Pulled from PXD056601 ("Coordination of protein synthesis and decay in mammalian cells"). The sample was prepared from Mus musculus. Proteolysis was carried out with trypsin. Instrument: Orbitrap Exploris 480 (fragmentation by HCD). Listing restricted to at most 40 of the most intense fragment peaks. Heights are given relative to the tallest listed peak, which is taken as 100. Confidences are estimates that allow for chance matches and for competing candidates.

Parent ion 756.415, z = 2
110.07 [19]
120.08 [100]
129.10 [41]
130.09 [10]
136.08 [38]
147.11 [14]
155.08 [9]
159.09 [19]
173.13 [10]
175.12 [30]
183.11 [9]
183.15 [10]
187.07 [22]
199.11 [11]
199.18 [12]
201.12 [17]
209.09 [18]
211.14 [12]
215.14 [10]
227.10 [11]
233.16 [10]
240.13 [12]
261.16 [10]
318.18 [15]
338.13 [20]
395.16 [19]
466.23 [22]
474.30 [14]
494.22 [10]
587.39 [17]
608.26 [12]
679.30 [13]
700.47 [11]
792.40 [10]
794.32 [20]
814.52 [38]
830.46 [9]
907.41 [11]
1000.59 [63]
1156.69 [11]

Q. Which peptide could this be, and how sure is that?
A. EPEGVWNLLSIVR (99%)

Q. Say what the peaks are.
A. 1000.59 y8, 814.52 y7, 175.12 y1, 338.13 b3-H2O, 159.09 imm. W, 395.16 b4-H2O, 209.09 b2-H2O, 587.39 y5, 474.30 y4, 1156.69 y10, 199.11 a2, 700.47 y6, 227.10 b2, 494.22 b5-H2O

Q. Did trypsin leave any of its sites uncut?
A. None were missed.